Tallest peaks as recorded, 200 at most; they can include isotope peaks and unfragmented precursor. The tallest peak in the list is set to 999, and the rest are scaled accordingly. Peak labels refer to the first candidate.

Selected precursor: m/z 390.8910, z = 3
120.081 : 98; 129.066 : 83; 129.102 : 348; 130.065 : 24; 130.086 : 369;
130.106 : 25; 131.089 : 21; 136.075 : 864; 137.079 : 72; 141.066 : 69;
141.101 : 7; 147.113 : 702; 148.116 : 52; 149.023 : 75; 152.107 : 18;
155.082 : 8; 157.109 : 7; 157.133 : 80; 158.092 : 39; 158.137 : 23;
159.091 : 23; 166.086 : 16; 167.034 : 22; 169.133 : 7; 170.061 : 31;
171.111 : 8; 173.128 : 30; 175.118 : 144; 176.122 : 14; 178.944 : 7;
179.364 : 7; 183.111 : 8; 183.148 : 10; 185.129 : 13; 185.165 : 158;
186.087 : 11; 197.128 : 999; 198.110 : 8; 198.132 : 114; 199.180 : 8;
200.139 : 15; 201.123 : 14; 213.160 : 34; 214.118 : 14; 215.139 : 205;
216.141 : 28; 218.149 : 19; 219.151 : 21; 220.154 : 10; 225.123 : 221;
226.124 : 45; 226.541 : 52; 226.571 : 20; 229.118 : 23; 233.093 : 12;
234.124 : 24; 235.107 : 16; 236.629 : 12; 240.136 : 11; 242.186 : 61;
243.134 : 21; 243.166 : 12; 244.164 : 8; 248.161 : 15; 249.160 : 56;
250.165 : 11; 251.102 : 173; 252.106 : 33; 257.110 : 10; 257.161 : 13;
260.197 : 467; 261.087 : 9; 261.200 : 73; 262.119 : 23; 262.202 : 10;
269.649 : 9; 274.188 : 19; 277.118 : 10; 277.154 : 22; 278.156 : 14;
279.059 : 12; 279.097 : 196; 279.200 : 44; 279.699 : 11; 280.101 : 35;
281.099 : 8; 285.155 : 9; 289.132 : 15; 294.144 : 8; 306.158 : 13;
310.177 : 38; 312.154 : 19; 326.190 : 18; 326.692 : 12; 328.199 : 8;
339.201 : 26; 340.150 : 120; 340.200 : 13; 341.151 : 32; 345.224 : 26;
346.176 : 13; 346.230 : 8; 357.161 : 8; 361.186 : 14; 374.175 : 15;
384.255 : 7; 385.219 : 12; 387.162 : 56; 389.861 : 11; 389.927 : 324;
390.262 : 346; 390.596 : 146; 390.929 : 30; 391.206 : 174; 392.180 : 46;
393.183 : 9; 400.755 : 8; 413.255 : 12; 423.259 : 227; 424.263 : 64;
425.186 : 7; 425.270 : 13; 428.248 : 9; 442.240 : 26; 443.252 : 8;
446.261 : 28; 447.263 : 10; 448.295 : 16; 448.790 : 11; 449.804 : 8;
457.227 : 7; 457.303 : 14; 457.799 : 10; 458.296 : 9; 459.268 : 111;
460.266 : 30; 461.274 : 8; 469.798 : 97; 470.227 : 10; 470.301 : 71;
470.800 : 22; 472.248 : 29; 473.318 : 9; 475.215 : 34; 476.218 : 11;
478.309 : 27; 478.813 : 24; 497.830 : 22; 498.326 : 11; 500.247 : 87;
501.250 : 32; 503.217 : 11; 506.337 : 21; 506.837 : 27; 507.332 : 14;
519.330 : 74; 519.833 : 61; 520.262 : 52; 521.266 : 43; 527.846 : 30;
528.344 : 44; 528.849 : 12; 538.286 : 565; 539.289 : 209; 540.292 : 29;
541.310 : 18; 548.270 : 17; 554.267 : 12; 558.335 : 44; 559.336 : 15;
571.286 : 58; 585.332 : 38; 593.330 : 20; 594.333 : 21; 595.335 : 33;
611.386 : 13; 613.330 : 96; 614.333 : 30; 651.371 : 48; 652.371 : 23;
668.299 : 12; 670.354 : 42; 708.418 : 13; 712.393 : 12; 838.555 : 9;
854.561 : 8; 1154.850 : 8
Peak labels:
157.109 → y1-H2O
158.092 → y1-NH3
175.118 → y1
176.122 → y1 isotope
257.161 → y2-NH3
274.188 → y2
328.199 → y3-NH3
345.224 → y3
346.230 → y3 isotope
385.219 → precursor-NH3+++
387.162 → b3
442.240 → y4-NH3
459.268 → y4
472.248 → a4
500.247 → b4
501.250 → b4 isotope
541.310 → y5-NH3
558.335 → y5
559.336 → y5 isotope
585.332 → a5
613.330 → b5
614.333 → b5 isotope
712.393 → b6
Candidate peptides:
1. DRDILVNAVR, highly likely
Modifications: none
Intensity explained: 8%
Cleavages seen: 7 of 9
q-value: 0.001
Source protein: Dihydroorotase-like cyclic amidohydrolase (Ferpe_0838, H9UBR1)
Protein positions: 248-257
Species: Fervidobacterium pennivorans
Order not fixed by the main ion series: D1-D3

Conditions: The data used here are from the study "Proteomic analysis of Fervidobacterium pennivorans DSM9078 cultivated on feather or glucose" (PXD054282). Material from Fervidobacterium pennivorans DSM 9078 was analysed. The sample: strain: DSM 9078; genome: CP003260. The sample was digested using trypsin. Spectra were acquired on Orbitrap Exploris 480.